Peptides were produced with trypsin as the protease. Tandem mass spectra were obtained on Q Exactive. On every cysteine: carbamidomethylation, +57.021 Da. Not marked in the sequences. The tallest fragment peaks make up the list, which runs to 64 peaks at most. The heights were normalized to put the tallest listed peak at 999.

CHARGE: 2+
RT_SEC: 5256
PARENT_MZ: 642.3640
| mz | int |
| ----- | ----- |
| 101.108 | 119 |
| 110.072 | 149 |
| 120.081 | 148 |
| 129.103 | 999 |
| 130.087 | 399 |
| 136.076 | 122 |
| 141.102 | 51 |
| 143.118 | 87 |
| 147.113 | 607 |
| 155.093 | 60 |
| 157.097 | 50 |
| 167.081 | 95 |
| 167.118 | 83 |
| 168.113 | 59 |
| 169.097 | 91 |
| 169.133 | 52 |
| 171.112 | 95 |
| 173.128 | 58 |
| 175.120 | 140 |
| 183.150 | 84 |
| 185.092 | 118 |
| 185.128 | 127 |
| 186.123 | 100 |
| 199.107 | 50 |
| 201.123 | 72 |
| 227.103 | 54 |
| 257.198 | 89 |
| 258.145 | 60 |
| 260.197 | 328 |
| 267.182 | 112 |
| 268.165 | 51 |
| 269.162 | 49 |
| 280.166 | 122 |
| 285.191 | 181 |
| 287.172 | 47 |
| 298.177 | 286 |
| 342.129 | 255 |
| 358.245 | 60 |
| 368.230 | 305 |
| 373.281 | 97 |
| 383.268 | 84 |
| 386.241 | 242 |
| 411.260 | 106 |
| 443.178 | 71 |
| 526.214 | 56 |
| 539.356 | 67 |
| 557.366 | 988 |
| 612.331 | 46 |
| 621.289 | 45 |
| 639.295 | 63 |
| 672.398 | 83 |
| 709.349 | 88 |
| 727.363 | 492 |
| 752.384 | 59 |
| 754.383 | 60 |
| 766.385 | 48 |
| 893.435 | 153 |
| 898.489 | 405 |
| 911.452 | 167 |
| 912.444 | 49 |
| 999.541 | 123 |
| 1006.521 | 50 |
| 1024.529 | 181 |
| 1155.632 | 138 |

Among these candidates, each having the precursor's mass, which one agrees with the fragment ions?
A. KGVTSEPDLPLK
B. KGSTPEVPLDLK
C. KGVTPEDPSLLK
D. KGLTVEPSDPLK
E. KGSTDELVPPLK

C. b and y ions matched to peaks: 9 for A, 5 for B, 15 for C, 5 for D and 5 for E.

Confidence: 99%
Peak labels:
101.108 a1
129.103 y1-H2O
130.087 y1-NH3
147.113 y1
157.097 GV internal
167.081 PS-H2O internal
168.113 b2-H2O
169.097 b2-NH3
171.112 TP-CO internal
173.128 VT-CO internal
185.092 PS internal
186.123 b2
199.107 TP internal
201.123 VT internal
227.103 PE internal
257.198 a3
258.145 GVT internal
260.197 y2
267.182 b3-H2O
268.165 b3-NH3
280.166 VTP-H2O internal
285.191 b3
298.177 VTP internal
342.129 PED internal
358.245 a4
368.230 b4-H2O
373.281 y3
386.241 b4
411.260 PSLL internal
443.178 TPED internal
526.214 PEDPS internal
539.356 y5-H2O
557.366 y5
612.331 b6
639.295 PEDPSL internal
672.398 y6
709.349 b7-H2O
727.363 b7
893.435 b9-H2O
898.489 y8
911.452 b9
999.541 y9
1006.521 b10-H2O
1024.529 b10
1155.632 y11